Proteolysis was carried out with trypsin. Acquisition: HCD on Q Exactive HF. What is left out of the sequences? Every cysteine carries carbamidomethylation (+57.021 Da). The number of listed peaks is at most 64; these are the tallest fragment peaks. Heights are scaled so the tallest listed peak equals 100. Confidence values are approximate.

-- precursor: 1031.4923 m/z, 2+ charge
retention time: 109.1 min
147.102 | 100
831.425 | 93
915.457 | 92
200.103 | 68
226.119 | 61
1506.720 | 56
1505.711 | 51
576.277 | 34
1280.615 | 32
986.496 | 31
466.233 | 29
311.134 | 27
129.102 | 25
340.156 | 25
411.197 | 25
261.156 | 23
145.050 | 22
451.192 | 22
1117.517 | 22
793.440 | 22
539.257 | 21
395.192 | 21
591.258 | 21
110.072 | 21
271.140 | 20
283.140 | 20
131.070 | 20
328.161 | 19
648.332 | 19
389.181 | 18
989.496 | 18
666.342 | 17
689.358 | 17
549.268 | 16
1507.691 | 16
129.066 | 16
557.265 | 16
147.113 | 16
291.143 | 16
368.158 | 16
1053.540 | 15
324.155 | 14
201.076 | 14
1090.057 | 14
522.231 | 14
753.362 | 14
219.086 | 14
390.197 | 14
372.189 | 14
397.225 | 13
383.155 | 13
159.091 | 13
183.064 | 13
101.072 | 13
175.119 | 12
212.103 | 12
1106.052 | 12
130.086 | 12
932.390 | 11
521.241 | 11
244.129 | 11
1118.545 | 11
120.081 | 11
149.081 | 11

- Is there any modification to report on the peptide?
  None to report.

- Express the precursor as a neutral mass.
  Multiplying (m/z − 1.00728) by 2 gives a neutral mass of 2060.970 Da.

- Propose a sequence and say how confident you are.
  AQAGAGTPQYMAPELWENK
How sure: 0.99

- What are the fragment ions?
  101.072 imm(Q); 129.102 y1-H2O; 130.086 y1-NH3; 147.113 y1; 159.091 imm(W); 200.103 b2; 244.129 y2-NH3; 261.156 y2; 271.140 b3; 311.134 b4-NH3; 328.161 b4; 372.189 y3-H2O; 389.181 internal PQY; 390.197 y3; 539.257 b7-H2O; 557.265 b7; 576.277 y4; 591.258 internal PQYMA; 689.358 y5; 753.362 y12^2; 915.457 y7; 986.496 y8; 1505.711 y12; 1506.720 y12+i